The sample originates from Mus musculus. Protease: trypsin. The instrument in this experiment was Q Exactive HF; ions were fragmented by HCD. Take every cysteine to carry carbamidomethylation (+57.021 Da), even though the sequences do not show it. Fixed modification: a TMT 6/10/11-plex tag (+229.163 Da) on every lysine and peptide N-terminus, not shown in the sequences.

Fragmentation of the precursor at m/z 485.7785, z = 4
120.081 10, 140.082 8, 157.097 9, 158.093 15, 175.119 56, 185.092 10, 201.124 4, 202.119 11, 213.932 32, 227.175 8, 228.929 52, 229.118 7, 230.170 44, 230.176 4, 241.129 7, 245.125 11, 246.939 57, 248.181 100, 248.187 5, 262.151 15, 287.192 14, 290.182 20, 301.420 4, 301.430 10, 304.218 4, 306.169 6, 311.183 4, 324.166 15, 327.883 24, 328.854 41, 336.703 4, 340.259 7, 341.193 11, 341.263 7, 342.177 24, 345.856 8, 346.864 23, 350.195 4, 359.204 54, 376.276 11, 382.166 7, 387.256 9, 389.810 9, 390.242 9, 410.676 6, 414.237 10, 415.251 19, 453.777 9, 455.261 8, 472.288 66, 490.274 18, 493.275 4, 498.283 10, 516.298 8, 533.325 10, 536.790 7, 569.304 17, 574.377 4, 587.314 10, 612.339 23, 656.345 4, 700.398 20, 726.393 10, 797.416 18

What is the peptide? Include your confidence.
- GQTRPSRLDLDLPSR, probability 99%

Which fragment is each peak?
{"157.097": "int. PS-CO", "158.093": "y1-NH3+", "175.119": "y1+", "185.092": "int. PS", "201.124": "int. LD-CO", "229.118": "int. LD", "230.170": "cleaved tag", "245.125": "y2-NH3+", "262.151": "y2+", "287.192": "b1+", "336.703": "b4++", "341.193": "y3-H2O+", "342.177": "y3-NH3+", "359.204": "y3+", "387.256": "a2+", "414.237": "b9+++", "415.251": "b2+", "455.261": "y4-NH3+", "472.288": "y4+", "490.274": "b11+++", "498.283": "b3-H2O+", "516.298": "b3+", "569.304": "y5-H2O+", "587.314": "y5+", "612.339": "b9-NH3++", "700.398": "y6+", "726.393": "b11-NH3++", "797.416": "y7-H2O+"}

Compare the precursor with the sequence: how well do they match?
The error is +2.4 ppm, given a calculated m/z of 485.7773.